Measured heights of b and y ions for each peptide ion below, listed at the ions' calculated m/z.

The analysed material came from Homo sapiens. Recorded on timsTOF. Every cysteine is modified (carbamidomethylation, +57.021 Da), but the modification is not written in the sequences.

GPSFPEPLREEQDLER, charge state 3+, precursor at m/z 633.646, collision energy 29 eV
242.114 17 b3
389.182 5 b4
417.246 13 y3
620.304 5 b11++
642.831 26 y10++
707.352 17 y11++
755.878 100 y12++
829.413 23 y13++
872.929 20 y14++
1110.558 6 b10

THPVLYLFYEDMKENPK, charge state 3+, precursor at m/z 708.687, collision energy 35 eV
239.114 36 b2
244.166 45 y2
336.167 37 b3
358.208 74 y3
373.697 32 y6++
431.210 72 y7++
435.235 37 b4
486.271 85 b8++
487.251 46 y4
495.732 45 y8++
548.319 24 b5
577.263 99 y9++
615.346 72 y5
650.798 37 y10++
689.838 52 b11++
707.340 54 y11++
711.382 46 b6
746.387 43 y6
788.871 34 y12++
819.405 63 b13++
824.466 77 b7
845.413 54 y13++
861.413 44 y7
883.927 66 b14++
894.948 58 y14++
943.474 100 y15++
971.535 52 b8
989.474 14 b16++
990.456 29 y8
1134.598 22 b9
1153.519 69 y9
1300.588 33 y10
1413.672 20 y11
1509.708 18 b12
1576.735 36 y12
1689.819 30 y13

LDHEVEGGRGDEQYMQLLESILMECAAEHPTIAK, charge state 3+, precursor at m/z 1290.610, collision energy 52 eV
529.334 89 y5
666.393 57 y6
979.439 97 b17++
1144.018 73 b20++
1226.583 88 y11
1322.623 83 b23++
1387.144 100 b24++

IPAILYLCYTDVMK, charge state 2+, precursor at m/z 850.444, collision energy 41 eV
278.153 26 y2
282.181 37 b3
395.265 100 b4
492.249 31 y4
508.349 44 b5
593.296 23 y5
671.413 29 b6
756.360 17 y6
784.497 27 b7
916.390 21 y7
944.527 31 b8
1029.474 35 y8
1192.538 65 y9
1305.622 73 y10
1323.665 14 b11
1418.706 12 y11
1422.734 29 b12

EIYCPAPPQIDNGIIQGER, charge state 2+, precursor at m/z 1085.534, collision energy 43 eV
361.183 47 y3
406.197 48 b3
489.242 18 y4
566.228 83 b4
602.326 50 y5
715.410 24 y6
734.318 100 b6
772.431 42 y7
831.371 29 b7
886.474 23 y8
1001.501 29 y9
1056.482 30 b9
1114.585 47 y10
1169.566 42 b10
1339.696 20 y12
1398.636 15 b12
1436.749 23 y13
1507.786 15 y14
1604.839 17 y15

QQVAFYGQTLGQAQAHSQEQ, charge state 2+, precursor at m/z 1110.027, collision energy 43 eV
574.298 31 b5
628.269 35 y5
699.306 41 y6
737.362 100 b6
794.383 66 b7
827.364 22 y7
898.401 28 y8
1023.489 14 b9
1083.481 22 y10
1136.573 19 b10
1193.595 38 b11
1196.565 32 y11
1297.613 32 y12
1392.691 33 b13
1482.693 27 y14
1645.756 24 y15

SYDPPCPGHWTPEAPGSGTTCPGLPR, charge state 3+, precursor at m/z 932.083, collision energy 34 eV
366.130 78 b3
463.182 22 b4
539.330 54 y5
600.296 33 y12++
635.814 99 y13++
748.862 49 y15++
798.333 100 b14++
800.408 30 y7
901.456 33 y8
958.477 59 y9
1011.399 56 b9
1037.992 50 y20++
1045.510 53 y10
1199.584 70 y12
1262.039 36 b24++
1298.526 65 b11
1595.658 33 b14

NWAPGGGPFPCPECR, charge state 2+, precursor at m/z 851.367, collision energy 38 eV
301.130 16 b2
335.150 51 y2
372.167 100 b3
469.219 75 b4
526.241 33 b5
561.245 28 y4
583.262 14 b6
640.284 16 b7
721.276 23 y5
737.337 33 b8
818.328 39 y6
884.405 25 b9
965.397 19 y7
1062.450 13 y8
1119.471 16 y9
1141.488 21 b11
1176.492 19 y10
1233.514 51 y11
1238.541 36 b12
1330.567 20 y12
1401.604 20 y13

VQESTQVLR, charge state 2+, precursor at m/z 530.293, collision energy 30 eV
228.134 17 b2
288.203 11 y2
357.177 8 b3
387.271 3 y3
444.209 8 b4
515.330 13 y4
545.257 5 b5
616.378 26 y5
673.315 2 b6
703.410 50 y6
772.384 2 b7
832.452 100 y7
885.468 1 b8
960.511 8 y8

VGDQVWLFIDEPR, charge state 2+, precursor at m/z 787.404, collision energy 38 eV
272.124 53 b3
272.172 42 y2
400.183 58 b4
401.214 79 y3
499.251 42 b5
516.241 75 y4
629.325 35 y5
685.330 67 b6
776.394 35 y6
798.414 18 b7
889.478 68 y7
945.483 11 b8
1058.567 9 b9
1075.557 100 y8
1173.594 11 b10
1174.625 29 y9
1302.636 7 b11
1302.684 14 y10
1417.711 6 y11
1474.733 9 y12

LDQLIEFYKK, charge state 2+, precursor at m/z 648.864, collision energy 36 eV
275.208 36 y2
357.177 54 b3
438.271 58 y3
470.261 41 b4
585.340 30 y4
712.388 32 b6
714.382 100 y5
827.466 86 y6
859.456 29 b7
940.550 17 y7
1068.609 58 y8
1183.636 57 y9